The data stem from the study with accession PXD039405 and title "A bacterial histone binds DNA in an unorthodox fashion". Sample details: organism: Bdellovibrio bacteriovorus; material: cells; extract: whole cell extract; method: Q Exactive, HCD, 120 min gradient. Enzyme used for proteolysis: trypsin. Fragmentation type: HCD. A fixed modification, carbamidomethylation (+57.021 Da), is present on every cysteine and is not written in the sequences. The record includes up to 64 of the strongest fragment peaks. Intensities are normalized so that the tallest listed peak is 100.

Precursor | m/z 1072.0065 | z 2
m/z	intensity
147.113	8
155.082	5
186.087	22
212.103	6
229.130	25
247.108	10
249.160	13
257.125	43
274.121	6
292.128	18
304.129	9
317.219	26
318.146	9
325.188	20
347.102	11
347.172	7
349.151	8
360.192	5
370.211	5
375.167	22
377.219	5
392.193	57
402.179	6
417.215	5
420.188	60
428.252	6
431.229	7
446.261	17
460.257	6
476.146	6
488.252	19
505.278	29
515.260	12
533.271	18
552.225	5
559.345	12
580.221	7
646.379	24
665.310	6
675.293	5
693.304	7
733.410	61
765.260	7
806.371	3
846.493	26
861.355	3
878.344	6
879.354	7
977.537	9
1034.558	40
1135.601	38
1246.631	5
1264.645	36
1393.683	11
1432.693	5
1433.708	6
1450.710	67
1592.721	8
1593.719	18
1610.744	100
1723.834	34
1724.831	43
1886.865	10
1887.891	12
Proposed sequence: GAGAYICGEETGMISSLEGLK - near certain
Modifications: only the fixed ones
Elemental formula: C90H147N23O33S2
Error: +0.5 ppm
Share of listed intensity explained: 81%
Backbone bonds with an ion: 17 of 20
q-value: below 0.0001
Neutral mass: 2141.998 Da
Order taken from the database: G1-G3, G19-L20
Fragment assignments: 147.113 y1 | 317.219 y3 | 446.261 y4 | 559.345 y5 | 646.379 y6 | 733.410 y7 | 846.493 y8 | 977.537 y9 | 1034.558 y10 | 1135.601 y11 | 1264.645 y12 | 1393.683 y13 | 1450.710 y14 | 1610.744 y15 | 1723.834 y16 | 186.087 b3 | 257.125 b4 | 420.188 b5 | 533.271 b6 | 693.304 b7 | 428.252 y4-H2O | 1246.631 y12-H2O | 1432.693 y14-H2O | 1592.721 y15-H2O | 1593.719 y15-NH3 | 402.179 b5-H2O | 515.260 b6-H2O | 675.293 b7-H2O | 861.355 b9-H2O | 229.130 a4 | 392.193 a5 | 505.278 a6 | 665.310 a7 | 274.121 int. IC | 292.128 int. GAY | 347.102 int. CGE | 476.146 int. CGEE | 1433.708 y14-H2O 13C | 1724.831 y16 13C